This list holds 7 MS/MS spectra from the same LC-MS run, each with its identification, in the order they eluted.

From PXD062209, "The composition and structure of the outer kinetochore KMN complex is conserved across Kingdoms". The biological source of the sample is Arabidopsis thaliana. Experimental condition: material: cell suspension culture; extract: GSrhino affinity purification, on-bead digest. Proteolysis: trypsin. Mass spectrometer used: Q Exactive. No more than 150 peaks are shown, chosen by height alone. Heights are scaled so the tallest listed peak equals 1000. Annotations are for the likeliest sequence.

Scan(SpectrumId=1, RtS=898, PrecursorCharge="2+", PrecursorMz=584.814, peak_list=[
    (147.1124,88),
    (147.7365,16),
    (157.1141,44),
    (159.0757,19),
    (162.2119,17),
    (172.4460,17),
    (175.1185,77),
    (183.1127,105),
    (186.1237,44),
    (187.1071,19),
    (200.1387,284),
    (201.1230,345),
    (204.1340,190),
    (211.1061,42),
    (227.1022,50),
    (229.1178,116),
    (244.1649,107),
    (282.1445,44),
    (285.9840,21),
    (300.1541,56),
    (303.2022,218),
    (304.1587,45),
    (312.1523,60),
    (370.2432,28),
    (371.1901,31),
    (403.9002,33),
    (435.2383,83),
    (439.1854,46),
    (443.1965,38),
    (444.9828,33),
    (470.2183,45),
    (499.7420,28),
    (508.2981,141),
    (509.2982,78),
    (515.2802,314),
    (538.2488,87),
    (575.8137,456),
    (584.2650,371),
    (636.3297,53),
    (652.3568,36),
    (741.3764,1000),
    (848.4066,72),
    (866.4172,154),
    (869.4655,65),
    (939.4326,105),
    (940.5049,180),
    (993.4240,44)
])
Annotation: y_1 (147.11), y_2 (204.13), y_3 (303.20), y_5 (515.28), y_7 (741.38), y_7^2 (371.19), y_8 (869.47), y_8^2 (435.24), y_9 (940.50), b_2 (229.12), b_3 (300.15), b_8 (866.42), y_2-H2O (186.12), y_2-NH3 (187.11), b_2-H2O (211.11), b_3-H2O (282.14), b_6-H2O (636.33), b_8-H2O (848.41), a_2 (201.12), p-H2O^2 (575.81), internal AK (200.14), internal PE (227.10), internal PDV (312.15), internal PEPDV (538.25)
Peptide call: EVAKPEPDVGK (almost certain)

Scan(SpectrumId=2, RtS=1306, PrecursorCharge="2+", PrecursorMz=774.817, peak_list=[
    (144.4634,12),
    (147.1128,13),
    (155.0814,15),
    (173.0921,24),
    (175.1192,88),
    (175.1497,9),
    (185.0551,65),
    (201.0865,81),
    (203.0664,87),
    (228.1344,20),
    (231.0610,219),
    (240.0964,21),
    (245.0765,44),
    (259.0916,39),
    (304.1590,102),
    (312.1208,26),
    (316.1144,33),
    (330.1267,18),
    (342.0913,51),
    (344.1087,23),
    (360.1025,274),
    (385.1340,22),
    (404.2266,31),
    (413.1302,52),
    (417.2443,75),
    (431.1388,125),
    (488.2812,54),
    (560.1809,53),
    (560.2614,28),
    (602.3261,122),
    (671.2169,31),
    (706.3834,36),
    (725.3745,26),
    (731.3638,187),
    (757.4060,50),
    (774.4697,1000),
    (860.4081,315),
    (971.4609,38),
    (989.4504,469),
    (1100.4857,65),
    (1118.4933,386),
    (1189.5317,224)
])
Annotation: y_1 (175.12), y_2 (304.16), y_3 (417.24), y_4 (488.28), y_5 (602.33), y_6 (731.36), y_7 (860.41), y_8 (989.45), y_9 (1118.49), y_10 (1189.53), b_2 (231.06), b_3 (360.10), b_4 (431.14), b_5 (560.18), y_9-H2O (1100.49), b_3-H2O (342.09), b_4-H2O (413.13), b_6-H2O (671.22), a_2 (203.07), internal EA-CO (173.09), internal EA (201.09), internal DE (245.08), internal EE (259.09), internal EAE-H2O (312.12), internal DEA (316.11), internal EAE (330.13)
Peptide call: DDEAEEEENAIER (almost certain)

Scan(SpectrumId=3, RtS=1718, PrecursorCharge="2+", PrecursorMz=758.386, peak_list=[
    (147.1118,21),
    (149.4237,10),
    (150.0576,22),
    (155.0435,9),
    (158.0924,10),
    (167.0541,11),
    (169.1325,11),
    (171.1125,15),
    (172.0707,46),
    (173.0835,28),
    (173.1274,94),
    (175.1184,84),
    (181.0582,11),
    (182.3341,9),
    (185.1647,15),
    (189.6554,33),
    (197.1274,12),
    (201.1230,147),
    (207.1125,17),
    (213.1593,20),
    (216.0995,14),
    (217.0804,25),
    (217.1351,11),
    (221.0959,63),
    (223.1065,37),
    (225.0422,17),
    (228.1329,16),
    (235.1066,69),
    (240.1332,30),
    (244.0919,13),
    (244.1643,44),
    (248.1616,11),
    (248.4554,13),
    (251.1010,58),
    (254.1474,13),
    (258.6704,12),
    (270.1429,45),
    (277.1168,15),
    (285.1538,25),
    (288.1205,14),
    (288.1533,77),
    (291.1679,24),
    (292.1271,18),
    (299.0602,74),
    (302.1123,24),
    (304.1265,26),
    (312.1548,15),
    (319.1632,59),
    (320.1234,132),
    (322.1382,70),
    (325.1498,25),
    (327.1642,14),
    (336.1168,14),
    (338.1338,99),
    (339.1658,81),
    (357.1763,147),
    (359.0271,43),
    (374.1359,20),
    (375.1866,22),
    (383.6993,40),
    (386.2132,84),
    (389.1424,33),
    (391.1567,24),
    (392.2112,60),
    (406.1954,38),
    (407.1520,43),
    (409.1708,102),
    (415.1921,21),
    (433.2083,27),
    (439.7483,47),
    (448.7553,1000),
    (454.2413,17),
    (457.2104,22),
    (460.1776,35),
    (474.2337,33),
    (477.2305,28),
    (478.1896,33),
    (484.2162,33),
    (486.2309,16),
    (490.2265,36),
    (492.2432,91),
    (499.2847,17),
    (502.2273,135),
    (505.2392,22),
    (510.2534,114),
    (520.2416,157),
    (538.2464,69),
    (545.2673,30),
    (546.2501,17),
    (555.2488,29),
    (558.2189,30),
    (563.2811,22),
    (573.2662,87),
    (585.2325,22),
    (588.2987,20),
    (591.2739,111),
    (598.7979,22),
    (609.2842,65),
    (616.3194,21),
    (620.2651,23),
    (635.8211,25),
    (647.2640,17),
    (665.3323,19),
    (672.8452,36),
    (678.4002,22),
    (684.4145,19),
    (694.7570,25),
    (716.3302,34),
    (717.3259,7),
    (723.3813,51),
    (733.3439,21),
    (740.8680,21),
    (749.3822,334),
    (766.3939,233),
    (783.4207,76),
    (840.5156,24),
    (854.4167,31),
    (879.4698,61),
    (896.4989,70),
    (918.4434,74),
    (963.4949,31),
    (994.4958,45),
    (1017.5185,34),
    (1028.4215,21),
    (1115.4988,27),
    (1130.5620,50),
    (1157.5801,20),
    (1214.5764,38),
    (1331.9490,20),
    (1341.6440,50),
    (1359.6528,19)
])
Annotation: y_1 (175.12), y_3 (386.21), y_7 (783.42), y_7^2 (392.21), y_8 (896.50), y_8^2 (448.76), y_11^2 (616.32), y_12^2 (672.85), b_2 (172.07), b_3 (285.15), b_5 (505.24), b_6 (620.27), b_7 (733.34), b_11 (1130.56), b_13 (1341.64), y_1-NH3 (158.09), y_7-NH3 (766.39), y_7-NH3^2 (383.70), y_8-NH3 (879.47), y_8-H2O^2 (439.75), y_9-NH3 (994.50), y_10-NH3 (1157.58), y_11-NH3 (1214.58), b_2-NH3 (155.04), b_4-NH3 (325.15), b_7-NH3 (716.33), p-H2O^2 (749.38), internal LG (171.11), internal NL (228.13), internal GYD (336.12)
Peptide call: GNLGYDLPGSRPNR (almost certain)

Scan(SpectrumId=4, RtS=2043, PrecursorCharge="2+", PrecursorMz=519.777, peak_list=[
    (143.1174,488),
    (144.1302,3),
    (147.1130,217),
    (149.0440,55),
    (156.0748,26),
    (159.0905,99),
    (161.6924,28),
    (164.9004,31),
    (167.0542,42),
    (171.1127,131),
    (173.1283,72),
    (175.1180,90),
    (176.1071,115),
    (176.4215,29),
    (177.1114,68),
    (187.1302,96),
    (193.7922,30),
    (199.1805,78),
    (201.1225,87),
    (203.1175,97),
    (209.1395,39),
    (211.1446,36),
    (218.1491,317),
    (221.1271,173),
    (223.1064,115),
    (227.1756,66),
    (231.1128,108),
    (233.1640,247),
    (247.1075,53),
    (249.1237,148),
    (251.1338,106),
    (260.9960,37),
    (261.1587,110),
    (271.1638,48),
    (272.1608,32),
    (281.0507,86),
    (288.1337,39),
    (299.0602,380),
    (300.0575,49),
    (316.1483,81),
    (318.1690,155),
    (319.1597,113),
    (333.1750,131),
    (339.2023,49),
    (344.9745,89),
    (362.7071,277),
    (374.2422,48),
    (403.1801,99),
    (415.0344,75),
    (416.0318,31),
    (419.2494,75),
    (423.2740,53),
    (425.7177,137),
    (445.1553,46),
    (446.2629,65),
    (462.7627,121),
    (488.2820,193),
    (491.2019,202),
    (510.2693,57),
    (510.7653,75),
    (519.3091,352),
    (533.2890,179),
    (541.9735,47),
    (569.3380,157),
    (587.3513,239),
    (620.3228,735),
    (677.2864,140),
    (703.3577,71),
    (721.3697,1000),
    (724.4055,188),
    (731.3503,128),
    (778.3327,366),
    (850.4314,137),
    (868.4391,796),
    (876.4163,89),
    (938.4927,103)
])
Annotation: y_1 (147.11), y_2 (218.15), y_3 (333.18), y_4 (446.26), y_5 (533.29), y_6 (620.32), y_7 (721.37), y_8 (868.44), b_2 (171.11), y_2-NH3 (201.12), y_3-NH3 (316.15), y_7-H2O (703.36), y_8-H2O (850.43), y_8-H2O^2 (425.72), a_2 (143.12), p-H2O^2 (510.77), internal FT-CO (221.13), internal FT-H2O (231.11), internal LF-CO (233.16), internal FT (249.12), internal LF (261.16), internal SSLD (403.18)
Peptide call: GLFTSSLDAK (almost certain)

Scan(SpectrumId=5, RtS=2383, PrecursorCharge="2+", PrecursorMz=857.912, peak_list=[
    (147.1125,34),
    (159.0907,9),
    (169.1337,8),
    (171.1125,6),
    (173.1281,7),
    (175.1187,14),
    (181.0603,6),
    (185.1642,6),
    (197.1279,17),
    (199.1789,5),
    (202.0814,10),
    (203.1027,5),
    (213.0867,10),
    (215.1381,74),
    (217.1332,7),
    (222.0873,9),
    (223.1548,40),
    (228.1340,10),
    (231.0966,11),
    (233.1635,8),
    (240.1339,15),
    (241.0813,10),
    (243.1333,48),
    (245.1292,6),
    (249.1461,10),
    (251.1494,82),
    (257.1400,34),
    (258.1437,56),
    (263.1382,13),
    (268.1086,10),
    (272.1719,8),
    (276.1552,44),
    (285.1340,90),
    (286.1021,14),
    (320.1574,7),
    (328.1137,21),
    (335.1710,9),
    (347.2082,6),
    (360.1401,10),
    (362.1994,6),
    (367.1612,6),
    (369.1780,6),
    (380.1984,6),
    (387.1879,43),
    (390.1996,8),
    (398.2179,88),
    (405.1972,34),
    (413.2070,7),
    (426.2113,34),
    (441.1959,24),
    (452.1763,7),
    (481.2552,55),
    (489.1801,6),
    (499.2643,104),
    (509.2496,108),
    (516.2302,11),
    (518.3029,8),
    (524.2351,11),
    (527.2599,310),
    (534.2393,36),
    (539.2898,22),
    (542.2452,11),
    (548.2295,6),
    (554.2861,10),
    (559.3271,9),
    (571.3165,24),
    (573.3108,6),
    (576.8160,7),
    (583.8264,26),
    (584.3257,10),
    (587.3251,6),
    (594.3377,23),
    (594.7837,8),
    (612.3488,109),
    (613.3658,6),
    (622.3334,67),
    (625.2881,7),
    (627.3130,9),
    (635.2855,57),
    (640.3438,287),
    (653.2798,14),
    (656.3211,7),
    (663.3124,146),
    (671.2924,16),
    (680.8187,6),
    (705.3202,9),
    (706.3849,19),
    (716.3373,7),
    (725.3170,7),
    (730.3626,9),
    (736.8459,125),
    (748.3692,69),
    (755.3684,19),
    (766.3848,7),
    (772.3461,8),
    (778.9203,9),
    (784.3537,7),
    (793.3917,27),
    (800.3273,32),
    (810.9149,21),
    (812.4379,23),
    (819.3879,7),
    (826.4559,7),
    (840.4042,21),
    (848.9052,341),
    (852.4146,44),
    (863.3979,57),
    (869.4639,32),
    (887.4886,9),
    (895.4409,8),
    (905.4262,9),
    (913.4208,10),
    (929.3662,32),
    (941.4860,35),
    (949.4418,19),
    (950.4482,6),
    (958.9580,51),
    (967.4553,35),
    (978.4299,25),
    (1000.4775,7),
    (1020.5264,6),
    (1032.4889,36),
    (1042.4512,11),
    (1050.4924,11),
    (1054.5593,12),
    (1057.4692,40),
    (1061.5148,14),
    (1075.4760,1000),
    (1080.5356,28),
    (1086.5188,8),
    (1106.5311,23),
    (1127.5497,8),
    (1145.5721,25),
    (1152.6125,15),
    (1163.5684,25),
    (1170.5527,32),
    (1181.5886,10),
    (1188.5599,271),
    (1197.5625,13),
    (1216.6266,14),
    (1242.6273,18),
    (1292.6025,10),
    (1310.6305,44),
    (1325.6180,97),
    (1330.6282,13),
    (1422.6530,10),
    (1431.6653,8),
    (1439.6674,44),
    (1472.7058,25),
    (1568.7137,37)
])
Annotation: y_1 (147.11), y_2 (276.16), y_3 (405.20), y_4 (534.24), y_5 (635.29), y_6 (748.37), y_7 (863.40), y_8 (978.43), y_9 (1075.48), y_10 (1188.56), y_10^2 (594.78), y_11 (1325.62), y_11^2 (663.31), y_12^2 (736.85), y_13^2 (793.39), b_2 (243.13), b_3 (390.20), b_4 (527.26), b_5 (640.34), b_8 (967.46), b_9 (1080.54), b_10 (1181.59), b_11 (1310.63), b_12 (1439.67), b_13 (1568.71), y_2-H2O (258.14), y_3-H2O (387.19), y_4-H2O (516.23), y_6-H2O (730.36), y_9-H2O (1057.47), y_10-H2O (1170.55), b_4-H2O (509.25), b_5-H2O (622.33), b_8-H2O (949.44), b_10-H2O (1163.57), b_11-H2O (1292.60), a_2 (215.14), a_4 (499.26), a_5 (612.35), p-H2O^2 (848.91), internal TE-CO (203.10), internal PD (213.09), internal HL-CO (223.15), internal TE (231.10), internal HL (251.15), internal FH-CO (257.14), internal FH (285.13), internal PDD (328.11), internal TEE (360.14), internal IFH (398.22), internal LPDD (441.20), internal TEEE (489.18), internal PDDLT (542.25), b_8-H2O iso1 (950.45)
Peptide call: EIFHLPDDLTEEEK (almost certain)

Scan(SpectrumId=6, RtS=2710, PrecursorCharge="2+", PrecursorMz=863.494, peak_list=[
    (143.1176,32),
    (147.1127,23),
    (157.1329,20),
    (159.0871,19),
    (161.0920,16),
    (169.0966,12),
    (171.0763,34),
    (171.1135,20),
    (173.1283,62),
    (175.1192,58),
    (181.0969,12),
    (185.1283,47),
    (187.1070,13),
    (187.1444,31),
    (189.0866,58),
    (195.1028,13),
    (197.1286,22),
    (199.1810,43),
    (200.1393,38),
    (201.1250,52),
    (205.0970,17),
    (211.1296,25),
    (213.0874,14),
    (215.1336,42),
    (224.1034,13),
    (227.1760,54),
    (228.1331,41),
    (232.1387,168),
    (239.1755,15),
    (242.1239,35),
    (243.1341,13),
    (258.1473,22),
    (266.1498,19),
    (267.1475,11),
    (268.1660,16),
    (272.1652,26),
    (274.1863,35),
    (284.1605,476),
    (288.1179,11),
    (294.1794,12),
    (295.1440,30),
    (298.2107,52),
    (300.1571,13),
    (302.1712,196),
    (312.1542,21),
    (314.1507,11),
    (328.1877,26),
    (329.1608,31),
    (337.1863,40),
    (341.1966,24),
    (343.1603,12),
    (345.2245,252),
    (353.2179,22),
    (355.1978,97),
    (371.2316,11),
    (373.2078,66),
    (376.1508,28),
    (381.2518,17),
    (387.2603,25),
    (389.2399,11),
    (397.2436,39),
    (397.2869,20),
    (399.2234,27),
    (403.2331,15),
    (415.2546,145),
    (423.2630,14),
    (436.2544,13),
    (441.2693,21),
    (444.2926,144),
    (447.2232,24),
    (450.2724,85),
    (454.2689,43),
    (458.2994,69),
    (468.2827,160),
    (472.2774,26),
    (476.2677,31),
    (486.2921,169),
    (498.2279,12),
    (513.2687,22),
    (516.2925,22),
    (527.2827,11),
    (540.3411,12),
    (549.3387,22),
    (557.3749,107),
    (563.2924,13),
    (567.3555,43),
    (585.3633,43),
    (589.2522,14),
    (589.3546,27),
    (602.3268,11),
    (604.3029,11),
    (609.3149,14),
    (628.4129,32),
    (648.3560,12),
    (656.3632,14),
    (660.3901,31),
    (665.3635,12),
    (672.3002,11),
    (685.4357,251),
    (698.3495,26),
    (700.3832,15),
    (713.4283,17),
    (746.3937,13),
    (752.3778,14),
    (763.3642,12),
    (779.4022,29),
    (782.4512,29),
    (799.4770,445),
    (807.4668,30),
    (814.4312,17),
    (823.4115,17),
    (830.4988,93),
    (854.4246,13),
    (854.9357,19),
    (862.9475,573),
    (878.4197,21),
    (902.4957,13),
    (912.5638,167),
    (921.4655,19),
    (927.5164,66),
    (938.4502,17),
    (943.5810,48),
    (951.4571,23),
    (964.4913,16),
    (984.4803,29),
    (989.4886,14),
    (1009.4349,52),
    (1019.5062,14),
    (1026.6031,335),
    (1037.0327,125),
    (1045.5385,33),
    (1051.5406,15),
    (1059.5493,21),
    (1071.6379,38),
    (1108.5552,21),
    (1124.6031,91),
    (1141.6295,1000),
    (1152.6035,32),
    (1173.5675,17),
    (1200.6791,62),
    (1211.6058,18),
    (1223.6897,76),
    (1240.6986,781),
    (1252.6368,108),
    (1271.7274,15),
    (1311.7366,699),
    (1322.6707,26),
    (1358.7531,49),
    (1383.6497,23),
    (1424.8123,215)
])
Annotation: y_1 (175.12), y_2 (232.14), y_3 (345.22), y_4 (444.29), y_5 (557.37), y_6 (628.41), y_7 (685.44), y_8 (799.48), y_9 (912.56), y_10 (1026.60), y_11 (1141.63), y_12 (1240.70), y_13 (1311.74), y_14 (1424.81), b_2 (189.09), b_3 (302.17), b_4 (415.25), b_5 (486.29), b_6 (585.36), b_7 (700.38), b_8 (814.43), b_9 (927.52), y_8-NH3 (782.45), y_11-NH3 (1124.60), b_2-H2O (171.08), b_3-H2O (284.16), b_4-H2O (397.24), b_5-H2O (468.28), a_2 (161.09), a_4 (387.26), a_5 (458.30), internal AV-CO (143.12), internal LA-CO (157.13), internal AV (171.11), internal LA (185.13), internal IL-CO (199.18), internal NL-CO (200.14), internal IL (227.18), internal NL (228.13), internal ILA (298.21), internal DNL (343.16), internal LAVD (399.22)
Peptide call: STILAVDNLNGALVLGR (almost certain)

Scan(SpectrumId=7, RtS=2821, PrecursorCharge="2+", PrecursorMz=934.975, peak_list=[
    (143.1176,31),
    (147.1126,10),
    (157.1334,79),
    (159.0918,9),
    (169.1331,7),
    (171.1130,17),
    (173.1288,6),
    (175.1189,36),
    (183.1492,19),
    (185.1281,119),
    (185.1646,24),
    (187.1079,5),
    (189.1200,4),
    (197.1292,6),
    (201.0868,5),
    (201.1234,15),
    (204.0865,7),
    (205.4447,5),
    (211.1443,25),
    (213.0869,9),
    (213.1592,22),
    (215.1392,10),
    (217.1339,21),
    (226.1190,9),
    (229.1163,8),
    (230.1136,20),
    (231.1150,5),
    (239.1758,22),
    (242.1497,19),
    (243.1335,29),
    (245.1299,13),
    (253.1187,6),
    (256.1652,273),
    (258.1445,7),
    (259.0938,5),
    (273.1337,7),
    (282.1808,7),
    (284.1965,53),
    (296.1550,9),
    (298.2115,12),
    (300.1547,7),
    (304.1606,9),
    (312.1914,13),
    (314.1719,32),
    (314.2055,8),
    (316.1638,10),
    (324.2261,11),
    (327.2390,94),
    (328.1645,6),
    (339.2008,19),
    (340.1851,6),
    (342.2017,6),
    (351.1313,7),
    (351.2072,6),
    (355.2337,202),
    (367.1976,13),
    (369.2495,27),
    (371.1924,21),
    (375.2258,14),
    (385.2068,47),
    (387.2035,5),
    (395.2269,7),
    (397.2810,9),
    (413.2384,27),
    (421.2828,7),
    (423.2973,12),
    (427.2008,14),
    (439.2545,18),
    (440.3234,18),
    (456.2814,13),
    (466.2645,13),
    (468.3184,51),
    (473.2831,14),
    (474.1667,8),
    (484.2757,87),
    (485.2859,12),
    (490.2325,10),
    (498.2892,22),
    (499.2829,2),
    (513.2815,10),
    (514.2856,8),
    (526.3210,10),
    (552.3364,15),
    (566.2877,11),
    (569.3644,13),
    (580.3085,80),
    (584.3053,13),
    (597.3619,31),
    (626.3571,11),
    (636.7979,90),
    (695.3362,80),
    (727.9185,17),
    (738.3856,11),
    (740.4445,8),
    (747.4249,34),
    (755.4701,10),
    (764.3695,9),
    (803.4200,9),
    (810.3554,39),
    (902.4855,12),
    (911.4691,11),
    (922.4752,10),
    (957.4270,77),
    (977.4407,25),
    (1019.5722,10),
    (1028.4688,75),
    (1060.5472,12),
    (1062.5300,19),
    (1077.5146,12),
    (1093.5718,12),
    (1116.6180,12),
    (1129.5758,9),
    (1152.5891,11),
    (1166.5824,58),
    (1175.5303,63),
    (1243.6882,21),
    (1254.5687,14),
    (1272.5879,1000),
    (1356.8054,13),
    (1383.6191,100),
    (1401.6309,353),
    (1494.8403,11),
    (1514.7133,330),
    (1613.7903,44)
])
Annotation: y_1 (175.12), y_2 (304.16), y_4 (580.31), y_5 (695.34), y_6 (810.36), y_7 (957.43), y_8 (1028.47), y_9 (1175.53), y_10 (1272.59), y_10^2 (636.80), y_11 (1401.63), y_12 (1514.71), y_13 (1613.79), b_2 (185.13), b_3 (256.17), b_4 (355.23), b_5 (468.32), b_6 (597.36), y_10-H2O (1254.57), y_11-H2O (1383.62), a_2 (157.13), a_4 (327.24), a_5 (440.32), a_6 (569.36), internal AV-CO (143.12), internal AV (171.11), internal VI-CO (185.16), internal VI (213.16), internal IE-CO (215.14), internal PF-CO (217.13), internal IE (243.13), internal PF (245.13), internal LAV (284.20), internal PFA (316.16), internal IEP (340.19), internal VIE (342.20), internal LAVI (397.28), internal AVIE (413.24), internal VIEP (439.25)
Peptide call: ALAVIEPFAFDDYLER (almost certain)